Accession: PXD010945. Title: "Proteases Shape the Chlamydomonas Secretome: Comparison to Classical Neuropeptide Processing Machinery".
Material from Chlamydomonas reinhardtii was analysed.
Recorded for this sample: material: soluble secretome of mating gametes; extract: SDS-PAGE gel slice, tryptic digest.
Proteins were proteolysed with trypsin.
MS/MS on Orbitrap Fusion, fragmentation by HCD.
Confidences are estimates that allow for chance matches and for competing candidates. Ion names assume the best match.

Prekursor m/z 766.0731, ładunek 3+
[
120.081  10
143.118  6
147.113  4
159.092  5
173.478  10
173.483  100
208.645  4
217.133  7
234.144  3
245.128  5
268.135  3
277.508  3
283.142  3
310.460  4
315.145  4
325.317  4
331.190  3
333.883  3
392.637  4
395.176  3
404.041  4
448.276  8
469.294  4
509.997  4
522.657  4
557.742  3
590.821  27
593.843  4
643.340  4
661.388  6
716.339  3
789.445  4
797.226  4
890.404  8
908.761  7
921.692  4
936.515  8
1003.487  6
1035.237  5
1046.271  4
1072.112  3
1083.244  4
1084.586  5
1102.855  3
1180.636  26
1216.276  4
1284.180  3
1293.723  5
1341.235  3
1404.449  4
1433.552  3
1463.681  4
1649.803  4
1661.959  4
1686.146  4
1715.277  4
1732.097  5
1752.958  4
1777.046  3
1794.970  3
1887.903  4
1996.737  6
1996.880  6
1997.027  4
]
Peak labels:
  590.82 y10++
  1180.64 y10
  120.08 immonium F
  936.52 y8
  448.28 y4
  890.40 b7
  661.39 y6
  1003.49 b8
  143.12 a2
  159.09 immonium W
  1293.72 y11
  147.11 y1
  789.45 y7
  234.14 y2
Call: GIFWQEEIIPFFQNVTLSK (prob. 0.99)
Molecular formula: C111H162N24O29; Calculated monoisotopic mass: 2295.1940 Da; Precursor error: +1.5 ppm; Intensity explained: 30%; Species: Chlamydomonas reinhardtii